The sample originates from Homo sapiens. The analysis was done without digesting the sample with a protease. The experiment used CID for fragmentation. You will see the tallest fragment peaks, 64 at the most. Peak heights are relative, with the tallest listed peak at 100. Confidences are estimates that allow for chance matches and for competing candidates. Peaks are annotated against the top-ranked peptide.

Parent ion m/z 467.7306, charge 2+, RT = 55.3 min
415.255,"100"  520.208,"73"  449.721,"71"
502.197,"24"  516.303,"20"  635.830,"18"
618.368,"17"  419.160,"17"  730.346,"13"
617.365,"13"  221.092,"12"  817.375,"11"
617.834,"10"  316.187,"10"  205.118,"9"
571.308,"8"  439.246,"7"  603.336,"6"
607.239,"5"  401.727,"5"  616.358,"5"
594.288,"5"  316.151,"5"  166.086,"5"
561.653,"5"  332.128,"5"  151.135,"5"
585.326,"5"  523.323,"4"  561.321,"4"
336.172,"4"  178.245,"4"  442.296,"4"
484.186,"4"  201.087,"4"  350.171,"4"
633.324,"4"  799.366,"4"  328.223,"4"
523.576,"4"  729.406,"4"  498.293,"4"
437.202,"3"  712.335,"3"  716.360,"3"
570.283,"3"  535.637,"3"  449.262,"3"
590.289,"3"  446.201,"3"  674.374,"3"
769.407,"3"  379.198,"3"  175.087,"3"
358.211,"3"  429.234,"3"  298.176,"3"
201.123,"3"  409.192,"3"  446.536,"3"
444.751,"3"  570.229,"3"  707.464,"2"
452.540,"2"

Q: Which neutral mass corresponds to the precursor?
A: 933.447 Da, found by subtracting 1.00728 from the m/z and multiplying the difference by 2.

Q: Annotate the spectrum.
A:
| m/z | ion |
|---|---|
| 205.118 | y2 +SV |
| 415.255 | y4 +PL |
| 516.303 | y5 +T |
| 603.336 | y6 +S |
| 201.087 | b2 +AE |
| 332.128 | b3 +M |
| 419.160 | b4 +S |
| 520.208 | b5 +T |
| 730.346 | b7 +PL |
| 817.375 | b8 +S |
| 498.293 | y5-H2O |
| 585.326 | y6-H2O |
| 716.360 | y7-H2O |
| 502.197 | b5-H2O |
| 712.335 | b7-H2O |
| 799.366 | b8-H2O |
| 201.123 | int(LS) |
| 298.176 | int(PLS) |

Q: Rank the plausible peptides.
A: AEMSTPLSV
Reliability: 99%